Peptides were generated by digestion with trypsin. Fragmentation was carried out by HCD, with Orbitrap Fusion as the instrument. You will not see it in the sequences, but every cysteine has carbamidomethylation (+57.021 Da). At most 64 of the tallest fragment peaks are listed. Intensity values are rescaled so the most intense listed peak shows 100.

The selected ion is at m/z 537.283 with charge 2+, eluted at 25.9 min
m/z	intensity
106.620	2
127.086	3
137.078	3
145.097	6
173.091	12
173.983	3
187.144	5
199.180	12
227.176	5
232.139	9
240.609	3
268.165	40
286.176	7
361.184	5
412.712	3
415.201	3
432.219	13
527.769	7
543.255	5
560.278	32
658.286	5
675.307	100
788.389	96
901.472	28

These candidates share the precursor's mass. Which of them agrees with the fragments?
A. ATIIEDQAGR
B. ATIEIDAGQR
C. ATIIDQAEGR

C
Matched b and y ions stand at 6 for A, 4 for B and 9 for C.

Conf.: 99%
Ion assignments: 145.097: a2+ | 173.091: b2+ | 199.180: internal-II-CO | 227.176: internal-II | 232.139: y2+ | 268.165: b3-H2O+ | 286.176: b3+ | 361.184: y3+ | 432.219: y4+ | 543.255: y5-NH3+ | 560.278: y5+ | 675.307: y6+ | 788.389: y7+ | 901.472: y8+